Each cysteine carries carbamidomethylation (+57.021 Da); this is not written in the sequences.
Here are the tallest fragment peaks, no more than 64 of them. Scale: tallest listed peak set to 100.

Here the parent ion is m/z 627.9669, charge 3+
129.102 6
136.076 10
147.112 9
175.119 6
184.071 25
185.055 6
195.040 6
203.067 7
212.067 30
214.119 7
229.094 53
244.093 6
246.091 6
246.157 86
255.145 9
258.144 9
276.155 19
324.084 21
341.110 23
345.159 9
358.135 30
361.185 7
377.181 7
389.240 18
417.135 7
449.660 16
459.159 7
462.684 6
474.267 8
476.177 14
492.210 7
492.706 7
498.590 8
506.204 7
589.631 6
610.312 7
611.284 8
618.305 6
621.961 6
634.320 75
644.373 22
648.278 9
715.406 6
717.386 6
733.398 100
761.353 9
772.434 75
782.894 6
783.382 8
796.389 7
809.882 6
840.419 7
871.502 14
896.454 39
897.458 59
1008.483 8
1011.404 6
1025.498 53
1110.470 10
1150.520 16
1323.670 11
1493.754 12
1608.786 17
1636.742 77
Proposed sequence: DSADGIATELVGAGLLDAR with a calcium ion in place of two protons (+37.947 Da); the site is not settled
Probability correct: 0.90
Observed mass: 1880.879 Da
What each peak is:
m/z 175.119: y1
m/z 185.055: b2-H2O
m/z 203.067: b2
m/z 244.093: int(ADG)
m/z 246.157: y2
m/z 361.185: y3
m/z 474.267: y4
m/z 618.305: y12-NH3++
m/z 621.961: precursor-H2O+++
m/z 644.373: y6
m/z 715.406: y7
m/z 772.434: y8
m/z 796.389: y16-NH3++
m/z 840.419: y17++
m/z 871.502: y9
m/z 1011.404: b10
m/z 1110.470: b11
m/z 1323.670: y13
m/z 1493.754: y15
m/z 1608.786: y16
m/z 1636.742: b17

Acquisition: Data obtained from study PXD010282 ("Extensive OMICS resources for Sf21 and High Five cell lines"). Organisms in this study: Spodoptera frugiperda and Trichoplusia ni. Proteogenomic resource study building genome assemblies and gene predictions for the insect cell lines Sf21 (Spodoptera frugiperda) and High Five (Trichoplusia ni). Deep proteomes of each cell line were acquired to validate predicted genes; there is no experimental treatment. Conditions of this sample: strain: High Five; material: cells; extract: tryptic peptides, high pH reversed-phase prefractionated; method: MaxQuant Andromeda peak list, HCD FTMS. The proteins underwent trypsin digestion. Processing: isotope clusters collapsed and converted to charge 1; other peaks left as measured.